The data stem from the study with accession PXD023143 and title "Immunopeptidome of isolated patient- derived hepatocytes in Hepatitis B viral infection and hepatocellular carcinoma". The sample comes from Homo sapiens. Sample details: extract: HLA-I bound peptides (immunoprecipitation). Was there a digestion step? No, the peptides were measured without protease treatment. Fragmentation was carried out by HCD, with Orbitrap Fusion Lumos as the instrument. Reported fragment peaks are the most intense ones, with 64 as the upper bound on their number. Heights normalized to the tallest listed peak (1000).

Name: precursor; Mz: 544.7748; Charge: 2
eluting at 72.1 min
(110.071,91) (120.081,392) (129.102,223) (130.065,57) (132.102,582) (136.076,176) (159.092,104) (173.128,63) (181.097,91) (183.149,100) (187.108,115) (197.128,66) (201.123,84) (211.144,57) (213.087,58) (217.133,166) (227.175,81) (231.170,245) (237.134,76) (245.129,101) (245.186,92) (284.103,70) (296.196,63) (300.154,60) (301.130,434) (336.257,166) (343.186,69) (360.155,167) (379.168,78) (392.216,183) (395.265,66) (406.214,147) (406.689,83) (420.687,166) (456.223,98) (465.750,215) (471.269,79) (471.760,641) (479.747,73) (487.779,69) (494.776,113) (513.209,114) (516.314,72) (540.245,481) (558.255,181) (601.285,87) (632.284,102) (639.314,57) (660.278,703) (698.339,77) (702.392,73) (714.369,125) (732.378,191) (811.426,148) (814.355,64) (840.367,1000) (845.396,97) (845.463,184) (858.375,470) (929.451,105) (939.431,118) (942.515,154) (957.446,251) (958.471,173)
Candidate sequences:
1. YHPDFPTVL 99%
Modified residues: none
Formula: C53H73N11O14
Calculated mass: 1087.5338 Da
Error: +1.1 ppm
Cleavages seen: 6 of 8
Species: Homo sapiens
Identified fragments:
132.102: y1
231.170: y2
301.130: b2
513.209: b4
660.278: b5
379.168: b6^2
858.375: b7
957.446: b8
840.367: b7-H2O
420.687: b7-H2O^2
939.431: b8-H2O
632.284: a5
929.451: a8
173.128: internal TV-CO
201.123: internal TV
213.087: internal PD
217.133: internal FP-CO
245.129: internal FP
360.155: internal PDF
558.255: internal PDFPT
110.071: H immonium
120.081: F immonium
136.076: Y immonium